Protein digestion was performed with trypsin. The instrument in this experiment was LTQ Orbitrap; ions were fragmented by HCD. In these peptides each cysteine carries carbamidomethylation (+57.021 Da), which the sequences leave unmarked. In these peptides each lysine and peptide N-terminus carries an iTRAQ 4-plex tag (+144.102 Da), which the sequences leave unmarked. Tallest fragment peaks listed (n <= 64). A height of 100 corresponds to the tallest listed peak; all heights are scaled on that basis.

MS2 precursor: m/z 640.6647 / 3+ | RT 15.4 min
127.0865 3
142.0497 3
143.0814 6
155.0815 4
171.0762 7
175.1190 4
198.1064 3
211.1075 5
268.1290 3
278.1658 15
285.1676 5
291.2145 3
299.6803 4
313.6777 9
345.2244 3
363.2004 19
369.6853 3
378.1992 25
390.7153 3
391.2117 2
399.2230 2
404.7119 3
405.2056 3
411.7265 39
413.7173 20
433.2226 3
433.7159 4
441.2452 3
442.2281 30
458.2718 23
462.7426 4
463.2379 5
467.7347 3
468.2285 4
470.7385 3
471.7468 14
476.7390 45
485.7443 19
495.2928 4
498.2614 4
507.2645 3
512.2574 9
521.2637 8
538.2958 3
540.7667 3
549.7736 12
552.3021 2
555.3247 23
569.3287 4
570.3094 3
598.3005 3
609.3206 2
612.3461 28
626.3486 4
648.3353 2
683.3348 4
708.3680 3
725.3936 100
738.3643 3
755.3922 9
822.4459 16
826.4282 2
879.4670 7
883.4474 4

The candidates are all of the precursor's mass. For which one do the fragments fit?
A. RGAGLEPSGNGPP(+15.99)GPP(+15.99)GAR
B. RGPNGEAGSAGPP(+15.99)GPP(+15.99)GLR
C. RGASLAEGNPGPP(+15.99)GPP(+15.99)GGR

The answer is RGPNGEAGSAGPP(+15.99)GPP(+15.99)GLR, option B.

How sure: 0.90
Marked peaks: 725.3936: y7 | 476.7390: b9-H2O++ | 411.7265: y8++ | 442.2281: b8++ | 612.3461: y6 | 378.1992: b6++ | 458.2718: y4 | 555.3247: y5 | 413.7173: b7++ | 363.2004: y7++ | 485.7443: b9++ | 822.4459: y8 | 278.1658: y5++ | 549.7736: b11++ | 313.6777: b5++ | 755.3922: b6 | 512.2574: b10-H2O++ | 521.2637: b10++ | 171.0762: int P(+15.99)G | 879.4670: y9 | 143.0814: int P(+15.99)G-CO | 285.1676: b4++ | 211.1075: int PP(+15.99) | 883.4474: b8 | 175.1190: y1 | 569.3287: b4 | 433.7159: b8-NH3++ | 626.3486: b5 | 683.3348: b14++ | 155.0815: int GP | 405.2056: b7-NH3++ | 369.6853: b6-NH3++ | 538.2958: y5-NH3 | 127.0865: int GP-CO | 433.2226: b8-H2O++ | 598.3005: b12++ | 441.2452: y4-NH3 | 540.7667: b11-H2O++ | 708.3680: y7-NH3 | 268.1290: int GPP(+15.99) | 738.3643: b6-NH3 | 345.2244: y3 | 404.7119: b7-H2O++ | 826.4282: b7 | 552.3021: b4-NH3 | 609.3206: b5-NH3